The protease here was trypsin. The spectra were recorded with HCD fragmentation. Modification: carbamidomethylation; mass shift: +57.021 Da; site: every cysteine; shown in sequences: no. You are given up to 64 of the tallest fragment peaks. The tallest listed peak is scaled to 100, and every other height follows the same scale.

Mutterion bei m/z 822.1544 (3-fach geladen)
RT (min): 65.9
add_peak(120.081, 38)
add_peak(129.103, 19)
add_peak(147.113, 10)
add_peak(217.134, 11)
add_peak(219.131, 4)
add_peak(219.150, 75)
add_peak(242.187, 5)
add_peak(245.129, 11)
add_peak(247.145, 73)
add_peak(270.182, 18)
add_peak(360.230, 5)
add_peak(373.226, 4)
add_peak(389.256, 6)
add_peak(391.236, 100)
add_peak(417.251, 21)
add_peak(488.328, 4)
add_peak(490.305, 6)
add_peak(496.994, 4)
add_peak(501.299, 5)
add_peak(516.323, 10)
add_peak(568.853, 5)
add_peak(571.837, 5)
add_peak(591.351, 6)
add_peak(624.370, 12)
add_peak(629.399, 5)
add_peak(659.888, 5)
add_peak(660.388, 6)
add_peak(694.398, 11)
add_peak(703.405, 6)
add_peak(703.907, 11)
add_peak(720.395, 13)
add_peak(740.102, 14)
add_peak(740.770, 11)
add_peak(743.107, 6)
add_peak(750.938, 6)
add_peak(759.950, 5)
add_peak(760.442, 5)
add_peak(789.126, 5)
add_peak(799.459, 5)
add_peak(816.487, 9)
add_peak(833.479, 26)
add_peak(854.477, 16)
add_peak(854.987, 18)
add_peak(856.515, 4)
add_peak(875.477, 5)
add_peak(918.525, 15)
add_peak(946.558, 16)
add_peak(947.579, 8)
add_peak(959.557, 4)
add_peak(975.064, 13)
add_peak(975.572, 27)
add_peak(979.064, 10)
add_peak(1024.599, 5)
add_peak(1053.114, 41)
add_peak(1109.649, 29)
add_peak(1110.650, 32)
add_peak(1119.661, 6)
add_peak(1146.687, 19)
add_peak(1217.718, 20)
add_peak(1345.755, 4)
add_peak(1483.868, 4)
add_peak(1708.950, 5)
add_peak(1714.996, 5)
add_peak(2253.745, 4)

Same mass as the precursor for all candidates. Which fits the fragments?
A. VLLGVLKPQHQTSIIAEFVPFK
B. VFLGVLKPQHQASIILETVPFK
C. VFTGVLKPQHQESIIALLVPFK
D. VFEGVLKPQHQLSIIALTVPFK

Final answer: B, VFLGVLKPQHQASIILETVPFK.

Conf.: 0.99
Peak annotations: 147.113 -> y1 | 391.236 -> y3 | 490.305 -> y4 | 591.351 -> y5 | 720.395 -> y6 | 833.479 -> y7 | 946.558 -> y8 | 1146.687 -> y10 | 1217.718 -> y11 | 854.477 -> y15(2+) | 918.525 -> y16(2+) | 975.064 -> y17(2+) | 1024.599 -> y18(2+) | 1053.114 -> y19(2+) | 1109.649 -> y20(2+) | 740.102 -> y20(3+) | 789.126 -> y21(3+) | 247.145 -> b2 | 360.230 -> b3 | 417.251 -> b4 | 516.323 -> b5 | 629.399 -> b6 | 1119.661 -> b10 | 624.370 -> b11(2+) | 659.888 -> b12(2+) | 703.405 -> b13(2+) | 759.950 -> b14(2+) | 816.487 -> b15(2+) | 129.103 -> y1-18 | 373.226 -> y3-18 | 694.398 -> b13-18(2+) | 750.938 -> b14-18(2+) | 979.064 -> b18-18(2+) | 219.150 -> a2 | 389.256 -> a4 | 488.328 -> a5 | 217.134 -> internal PF-28 | 242.187 -> internal LK | 245.129 -> internal PF | 270.182 -> internal LGV | 120.081 -> imm(F) | 660.388 -> b12(2+) isotope | 703.907 -> b13(2+) isotope | 854.987 -> y15(2+) isotope | 975.572 -> y17(2+) isotope